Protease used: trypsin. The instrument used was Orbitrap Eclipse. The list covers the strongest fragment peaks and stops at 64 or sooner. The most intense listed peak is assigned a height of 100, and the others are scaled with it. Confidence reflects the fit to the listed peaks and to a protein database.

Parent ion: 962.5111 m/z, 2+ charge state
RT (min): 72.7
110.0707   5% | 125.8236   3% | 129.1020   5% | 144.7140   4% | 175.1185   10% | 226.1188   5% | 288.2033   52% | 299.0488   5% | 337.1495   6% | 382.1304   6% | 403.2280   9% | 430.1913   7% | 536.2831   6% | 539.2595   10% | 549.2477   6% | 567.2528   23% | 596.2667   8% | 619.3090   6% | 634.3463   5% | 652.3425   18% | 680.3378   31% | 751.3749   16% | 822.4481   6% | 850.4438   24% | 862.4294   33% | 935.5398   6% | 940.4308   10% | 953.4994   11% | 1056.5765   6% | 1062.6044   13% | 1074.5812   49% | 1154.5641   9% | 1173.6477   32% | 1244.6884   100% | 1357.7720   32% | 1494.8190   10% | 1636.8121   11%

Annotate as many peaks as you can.
175.1185 -> y1 +R, 288.2033 -> y2 +I, 403.2280 -> y3 +D, 619.3090 -> y5 +TD, 862.4294 -> y8 +GSV, 1074.5812 -> y10 +LV, 1173.6477 -> y11 +V, 1244.6884 -> y12 +A, 1357.7720 -> y13 +I, 1494.8190 -> y14 +H, 430.1913 -> b4, 567.2528 -> b5 +H, 680.3378 -> b6 +I, 751.3749 -> b7 +A, 850.4438 -> b8 +V, 1062.6044 -> b10 +LV, 1636.8121 -> b16, 1056.5765 -> y10-H2O, 549.2477 -> b5-H2O, 539.2595 -> a5, 652.3425 -> a6, 822.4481 -> a8, 953.4994 -> prec-H2O 2+, 110.0707 -> imm(H)

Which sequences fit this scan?
GKEDHIAVLVGSVTDDIR (confidence 99%)

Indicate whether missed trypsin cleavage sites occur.
It contains 1, located after K2.